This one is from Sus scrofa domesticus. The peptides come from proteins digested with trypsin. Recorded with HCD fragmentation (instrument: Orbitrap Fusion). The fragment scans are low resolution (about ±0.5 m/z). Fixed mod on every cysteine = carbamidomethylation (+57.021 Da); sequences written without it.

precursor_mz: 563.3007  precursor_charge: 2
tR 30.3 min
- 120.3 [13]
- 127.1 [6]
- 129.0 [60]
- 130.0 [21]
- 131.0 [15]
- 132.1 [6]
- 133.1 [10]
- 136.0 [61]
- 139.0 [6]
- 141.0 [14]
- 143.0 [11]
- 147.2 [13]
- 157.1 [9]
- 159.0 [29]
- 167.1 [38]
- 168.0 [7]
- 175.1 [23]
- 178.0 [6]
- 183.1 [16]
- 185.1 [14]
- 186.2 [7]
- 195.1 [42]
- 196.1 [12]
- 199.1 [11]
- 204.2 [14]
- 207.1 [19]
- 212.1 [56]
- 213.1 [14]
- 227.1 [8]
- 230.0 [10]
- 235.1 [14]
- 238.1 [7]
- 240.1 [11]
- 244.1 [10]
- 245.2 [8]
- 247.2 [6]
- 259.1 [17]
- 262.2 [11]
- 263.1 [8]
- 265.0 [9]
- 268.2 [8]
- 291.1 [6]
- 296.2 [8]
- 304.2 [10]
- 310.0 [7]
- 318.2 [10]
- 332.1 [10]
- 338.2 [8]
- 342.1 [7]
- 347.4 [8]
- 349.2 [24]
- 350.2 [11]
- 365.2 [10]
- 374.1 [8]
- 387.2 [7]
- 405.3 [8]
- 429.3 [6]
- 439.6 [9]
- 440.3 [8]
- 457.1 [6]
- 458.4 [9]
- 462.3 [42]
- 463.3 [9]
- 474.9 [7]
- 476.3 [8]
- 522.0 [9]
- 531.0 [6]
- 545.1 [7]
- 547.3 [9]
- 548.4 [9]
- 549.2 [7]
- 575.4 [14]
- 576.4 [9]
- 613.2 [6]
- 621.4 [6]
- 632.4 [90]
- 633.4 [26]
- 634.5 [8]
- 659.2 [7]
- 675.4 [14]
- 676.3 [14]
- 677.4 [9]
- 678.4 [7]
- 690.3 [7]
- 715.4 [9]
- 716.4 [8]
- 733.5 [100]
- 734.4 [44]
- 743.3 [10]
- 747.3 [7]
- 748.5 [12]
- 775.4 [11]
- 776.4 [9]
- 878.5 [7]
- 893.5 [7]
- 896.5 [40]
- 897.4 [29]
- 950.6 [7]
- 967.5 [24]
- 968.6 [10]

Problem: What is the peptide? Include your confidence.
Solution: ASAYTGILSSR
Match probability: 99%

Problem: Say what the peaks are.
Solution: 136.0 Imm-Y, 141.0 b2-H2O, 157.1 y1-H2O, 159.0 b2, 175.1 y1, 212.1 b3-H2O, 230.0 b3, 262.2 y2, 349.2 y3, 365.2 a4, 462.3 y4, 463.3 y4 M+1, 575.4 y5, 632.4 y6, 633.4 y6 M+1, 715.4 y7-H2O, 733.5 y7, 734.4 y7 M+1, 878.5 y8-H2O, 896.5 y8, 897.4 y8 M+1, 967.5 y9, 968.6 y9 M+1